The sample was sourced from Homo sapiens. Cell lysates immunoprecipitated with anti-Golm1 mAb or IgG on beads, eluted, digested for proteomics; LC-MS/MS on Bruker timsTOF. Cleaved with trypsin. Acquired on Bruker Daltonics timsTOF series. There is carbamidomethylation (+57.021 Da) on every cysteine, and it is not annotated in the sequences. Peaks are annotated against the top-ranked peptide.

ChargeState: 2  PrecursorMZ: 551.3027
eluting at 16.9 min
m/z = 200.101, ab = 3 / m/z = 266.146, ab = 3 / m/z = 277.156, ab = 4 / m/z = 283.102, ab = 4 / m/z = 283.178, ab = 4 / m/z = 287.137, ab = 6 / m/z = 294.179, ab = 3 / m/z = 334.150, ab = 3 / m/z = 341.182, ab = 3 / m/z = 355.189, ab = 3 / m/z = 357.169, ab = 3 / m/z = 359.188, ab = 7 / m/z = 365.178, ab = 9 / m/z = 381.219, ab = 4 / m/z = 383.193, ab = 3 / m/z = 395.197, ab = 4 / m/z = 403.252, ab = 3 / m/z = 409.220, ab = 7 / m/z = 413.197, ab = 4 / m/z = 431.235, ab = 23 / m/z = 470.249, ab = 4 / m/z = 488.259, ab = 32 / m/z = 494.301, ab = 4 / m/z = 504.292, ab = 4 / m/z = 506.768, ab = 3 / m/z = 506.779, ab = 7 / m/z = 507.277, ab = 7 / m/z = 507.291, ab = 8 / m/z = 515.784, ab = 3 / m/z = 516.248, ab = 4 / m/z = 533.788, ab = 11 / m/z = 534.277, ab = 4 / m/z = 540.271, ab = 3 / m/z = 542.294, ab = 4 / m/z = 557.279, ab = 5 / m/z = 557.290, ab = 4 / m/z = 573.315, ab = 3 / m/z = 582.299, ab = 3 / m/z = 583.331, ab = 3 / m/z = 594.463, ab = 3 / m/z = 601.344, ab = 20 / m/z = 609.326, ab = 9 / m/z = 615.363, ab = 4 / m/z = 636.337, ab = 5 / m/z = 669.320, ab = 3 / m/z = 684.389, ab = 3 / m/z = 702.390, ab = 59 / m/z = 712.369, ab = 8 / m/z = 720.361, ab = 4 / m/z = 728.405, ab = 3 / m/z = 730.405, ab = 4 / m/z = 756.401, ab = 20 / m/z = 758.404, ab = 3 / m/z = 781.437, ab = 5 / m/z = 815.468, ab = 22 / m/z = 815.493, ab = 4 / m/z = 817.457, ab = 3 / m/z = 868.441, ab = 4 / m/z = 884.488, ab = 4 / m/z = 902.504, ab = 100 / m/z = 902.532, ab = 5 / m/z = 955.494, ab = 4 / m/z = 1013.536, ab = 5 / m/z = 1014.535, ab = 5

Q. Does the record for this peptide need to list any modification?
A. No modifications to list.

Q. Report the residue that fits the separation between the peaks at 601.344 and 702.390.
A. Here the gap is 101.046, a match for threonine (T) with its residue mass of 101.048.

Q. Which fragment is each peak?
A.
y2 +FK 294.18
y3 +H 431.24
y4 +G 488.26
y5 +L 601.34
y6 +T 702.39
y7 +L 815.47
y8 +S 902.50
y9++ +Q 515.78
b2 +AQ 200.10
b3 +S 287.14
b9 955.49
y2-NH3 277.16
y4-H2O 470.25
y8-H2O 884.49
y9-NH3 1013.54
y9-H2O++ 506.78
y9-NH3++ 507.28
b4-NH3 383.19
precursor-H2O++ 542.29
int(TLGH) 409.22
y9-NH3 isotope 1014.54

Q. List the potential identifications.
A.
#1 AQSLTLGHFK, probability 99%

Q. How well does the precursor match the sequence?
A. theoretical_mz=551.3062; error=-6.3 ppm.

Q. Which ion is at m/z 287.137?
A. At m/z 287.137 the ion is b3, which denotes the first 3 residues (AQS), charge 1+.